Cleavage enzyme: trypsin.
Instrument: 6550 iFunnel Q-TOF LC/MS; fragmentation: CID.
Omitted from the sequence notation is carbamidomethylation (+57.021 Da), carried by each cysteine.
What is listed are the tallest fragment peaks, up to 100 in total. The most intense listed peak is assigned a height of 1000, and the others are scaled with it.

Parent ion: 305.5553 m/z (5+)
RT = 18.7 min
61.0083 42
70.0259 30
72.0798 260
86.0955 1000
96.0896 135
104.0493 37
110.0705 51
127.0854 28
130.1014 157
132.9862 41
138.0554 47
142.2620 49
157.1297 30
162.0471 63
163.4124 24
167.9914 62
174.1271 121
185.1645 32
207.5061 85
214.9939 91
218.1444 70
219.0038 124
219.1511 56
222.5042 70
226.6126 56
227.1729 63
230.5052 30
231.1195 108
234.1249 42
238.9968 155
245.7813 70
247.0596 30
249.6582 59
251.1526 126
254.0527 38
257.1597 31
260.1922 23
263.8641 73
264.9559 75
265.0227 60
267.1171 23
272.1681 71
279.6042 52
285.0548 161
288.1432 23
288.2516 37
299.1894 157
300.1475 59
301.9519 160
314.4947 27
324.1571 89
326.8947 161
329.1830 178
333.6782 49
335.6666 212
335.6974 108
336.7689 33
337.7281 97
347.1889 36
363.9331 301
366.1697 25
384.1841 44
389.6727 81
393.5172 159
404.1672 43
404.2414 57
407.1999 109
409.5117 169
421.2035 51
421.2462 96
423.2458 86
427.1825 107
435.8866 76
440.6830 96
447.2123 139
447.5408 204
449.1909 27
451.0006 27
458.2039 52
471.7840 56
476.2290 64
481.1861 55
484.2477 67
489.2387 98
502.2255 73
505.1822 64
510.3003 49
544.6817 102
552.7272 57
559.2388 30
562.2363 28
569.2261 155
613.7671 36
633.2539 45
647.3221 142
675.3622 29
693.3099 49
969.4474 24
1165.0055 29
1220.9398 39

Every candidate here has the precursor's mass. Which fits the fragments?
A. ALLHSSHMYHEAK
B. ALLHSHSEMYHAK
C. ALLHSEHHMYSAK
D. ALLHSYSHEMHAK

Choice A, ALLHSSHMYHEAK.

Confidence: 0.90
Peak assignments: 86.0955 is imm. L/I; 104.0493 is imm. M; 110.0705 is imm. H; 157.1297 is a2+; 218.1444 is y2+; 301.9519 is p-H2O^5; 324.1571 is y5++; 329.1830 is y3-H2O+; 347.1889 is y3+; 389.6727 is y6++; 409.5117 is y10+++; 447.2123 is y11+++; 458.2039 is y7++; 484.2477 is y4+; 569.2261 is internal HMYH; 613.7671 is y10++; 647.3221 is y5+